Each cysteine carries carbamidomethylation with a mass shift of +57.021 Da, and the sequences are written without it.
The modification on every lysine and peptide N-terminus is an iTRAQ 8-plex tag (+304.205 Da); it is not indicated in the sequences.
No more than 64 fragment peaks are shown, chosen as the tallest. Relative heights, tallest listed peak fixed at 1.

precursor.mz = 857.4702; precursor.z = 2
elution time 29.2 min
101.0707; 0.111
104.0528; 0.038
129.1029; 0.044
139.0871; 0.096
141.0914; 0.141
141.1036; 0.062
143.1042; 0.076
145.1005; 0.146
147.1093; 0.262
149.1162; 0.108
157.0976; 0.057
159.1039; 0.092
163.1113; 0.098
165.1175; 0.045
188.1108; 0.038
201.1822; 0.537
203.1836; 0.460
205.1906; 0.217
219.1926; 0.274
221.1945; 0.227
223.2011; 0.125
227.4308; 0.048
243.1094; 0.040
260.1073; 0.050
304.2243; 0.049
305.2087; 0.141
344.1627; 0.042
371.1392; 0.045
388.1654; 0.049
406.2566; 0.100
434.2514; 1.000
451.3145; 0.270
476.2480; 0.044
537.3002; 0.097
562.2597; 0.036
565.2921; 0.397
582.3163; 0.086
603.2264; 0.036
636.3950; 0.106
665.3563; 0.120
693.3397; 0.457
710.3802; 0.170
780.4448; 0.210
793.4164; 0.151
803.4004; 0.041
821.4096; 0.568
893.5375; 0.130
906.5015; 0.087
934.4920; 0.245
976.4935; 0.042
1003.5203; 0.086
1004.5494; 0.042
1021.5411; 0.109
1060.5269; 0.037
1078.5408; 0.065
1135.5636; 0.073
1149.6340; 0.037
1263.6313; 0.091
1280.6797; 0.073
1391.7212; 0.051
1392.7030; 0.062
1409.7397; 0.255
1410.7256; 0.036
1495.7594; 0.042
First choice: EMQQLSGGQK
Match probability: 0.99
Modified residues: only the fixed ones; Explained intensity: 53%; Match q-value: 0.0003; Precursor neutral mass: 1712.926 Da; Order not shown by the fragments: S6-G7
Fragment annotation: Imm-Q at 101.0707 | Imm-M at 104.0528 | GGQ internal at 243.1094 | whole tag at 305.2087 | MQQ internal at 388.1654 | a(1) at 406.2566 | b(1) at 434.2514 | y(1) at 451.3145 | a(2) at 537.3002 | b(2) at 565.2921 | y(3) at 636.3950 | a(3) at 665.3563 | b(3) at 693.3397 | y(5) at 780.4448 | a(4) at 793.4164 | b(4)-H2O at 803.4004 | b(4) at 821.4096 | y(6) at 893.5375 | a(5) at 906.5015 | b(5) at 934.4920 | b(6)-H2O at 1003.5203 | y(7)-NH3 at 1004.5494 | b(7)-H2O at 1060.5269 | b(7) at 1078.5408 | b(8) at 1135.5636 | y(8) at 1149.6340 | b(9) at 1263.6313 | y(9) at 1280.6797

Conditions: The sample material stems from Capra hircus. The sample: strain: Anhui white goat; material: ovary; itraq mix: prepubertal and pubertal ovaries. Proteins were proteolysed with trypsin. What were the spectra measured on? Q Exactive HF.